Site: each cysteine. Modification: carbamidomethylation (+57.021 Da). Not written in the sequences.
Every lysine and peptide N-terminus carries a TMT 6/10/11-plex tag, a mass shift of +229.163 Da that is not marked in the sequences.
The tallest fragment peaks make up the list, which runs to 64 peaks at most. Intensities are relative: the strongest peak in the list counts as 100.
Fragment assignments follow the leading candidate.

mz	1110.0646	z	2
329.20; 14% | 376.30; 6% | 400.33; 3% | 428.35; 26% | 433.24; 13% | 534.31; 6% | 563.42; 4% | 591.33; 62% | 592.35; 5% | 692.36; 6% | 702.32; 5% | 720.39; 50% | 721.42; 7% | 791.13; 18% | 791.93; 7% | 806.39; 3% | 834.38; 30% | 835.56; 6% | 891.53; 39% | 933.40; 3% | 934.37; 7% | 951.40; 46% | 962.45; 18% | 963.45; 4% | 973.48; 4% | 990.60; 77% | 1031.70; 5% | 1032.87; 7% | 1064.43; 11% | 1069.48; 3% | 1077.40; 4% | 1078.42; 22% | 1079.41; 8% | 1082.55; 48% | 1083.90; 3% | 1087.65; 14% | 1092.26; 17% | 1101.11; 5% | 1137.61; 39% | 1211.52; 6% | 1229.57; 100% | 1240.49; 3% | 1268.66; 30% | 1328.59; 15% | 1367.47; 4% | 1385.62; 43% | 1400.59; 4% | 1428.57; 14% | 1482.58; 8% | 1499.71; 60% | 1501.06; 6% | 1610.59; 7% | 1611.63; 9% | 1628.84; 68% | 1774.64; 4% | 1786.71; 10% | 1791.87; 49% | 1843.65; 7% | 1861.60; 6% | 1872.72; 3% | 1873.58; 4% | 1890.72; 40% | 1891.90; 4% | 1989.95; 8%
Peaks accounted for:
y1 +K	376.30
y2 +G	433.24
y3 +T	534.31
y7	951.40
y8 +M	1082.55
y9 +F	1229.57
y10 +V	1328.59
y11 +G	1385.62
y12 +N	1499.71
y13 +E	1628.84
y14 +Y	1791.87
y15 +V	1890.72
b1 +V	329.20
b2 +V	428.35
b5 +YEN	834.38
b6 +G	891.53
b7 +V	990.60
b8 +F	1137.61
b9 +M	1268.66
b10 +C	1428.57
b14	1786.71
y7-H2O	933.40
y7-NH3	934.37
y8-H2O	1064.43
y9-H2O	1211.52
y15-H2O	1872.72
b7-NH3	973.48
a2	400.33
a3	563.42
a4	692.36
a7	962.45
a10	1400.59
y4 or b3	591.33
y5 or b4	720.39
y12-NH3 or b11-NH3	1482.58
b12-NH3 or y13-NH3	1611.63
p-H2O++	1101.11
b5 13C	835.56
y15-H2O 13C	1873.58
y15 13C	1891.90
Call: VVYENGVFMCAEGTGK
Assignment confidence: near certain, 99%
Not ruled out: none
Modifications: only the fixed ones
Formula: C92[13C]8H157N21[15N]2O29S2
Share of listed intensity explained: 85%
Cleavages seen: 13 of 15
Protein: Dihydropyrimidinase-related protein 5 (Dpysl5, Q9EQF6)
Protein's organism: Mus musculus
Neutral mass: 2218.115 Da
Residues the ladder does not order: A11-G13

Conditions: Sample origin: Mus musculus. Sample conditions: strain: C57BL/6J background; material: hippocampus; time: postnatal day 20; extract: total proteome (phospho-enrichment flow-through), high-pH reversed-phase fraction; tmt mix: 5 control and 5 Ndr1/2 double knockout hippocampi; fraction: high-pH fraction 4. Digest: trypsin. These are CID spectra acquired on Orbitrap Eclipse. Fragments were measured at unit resolution, so match them within 0.5 m/z.